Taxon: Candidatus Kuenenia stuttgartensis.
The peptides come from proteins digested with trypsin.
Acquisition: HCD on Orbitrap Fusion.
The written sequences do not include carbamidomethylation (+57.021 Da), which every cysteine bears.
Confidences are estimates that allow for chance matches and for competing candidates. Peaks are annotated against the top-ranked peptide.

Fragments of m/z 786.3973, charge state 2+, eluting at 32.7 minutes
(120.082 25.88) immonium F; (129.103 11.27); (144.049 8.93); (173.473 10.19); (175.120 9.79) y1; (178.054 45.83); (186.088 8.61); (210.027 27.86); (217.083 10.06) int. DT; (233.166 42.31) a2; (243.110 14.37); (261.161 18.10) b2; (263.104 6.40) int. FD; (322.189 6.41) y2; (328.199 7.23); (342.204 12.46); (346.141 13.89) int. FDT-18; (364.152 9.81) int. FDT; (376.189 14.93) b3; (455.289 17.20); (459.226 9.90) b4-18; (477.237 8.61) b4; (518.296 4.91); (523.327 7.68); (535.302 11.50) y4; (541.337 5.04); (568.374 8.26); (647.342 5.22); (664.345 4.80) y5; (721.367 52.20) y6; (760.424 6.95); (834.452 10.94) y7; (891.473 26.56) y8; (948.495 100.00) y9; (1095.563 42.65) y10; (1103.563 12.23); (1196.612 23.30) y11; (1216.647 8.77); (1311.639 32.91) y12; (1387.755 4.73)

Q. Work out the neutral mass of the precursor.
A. Result 1570.780 Da; calc: (m/z − 1.00728) × 2.

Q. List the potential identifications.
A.
1. LFDTFGGIGENVFR, 99%

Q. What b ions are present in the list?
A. b2, b3 and b4.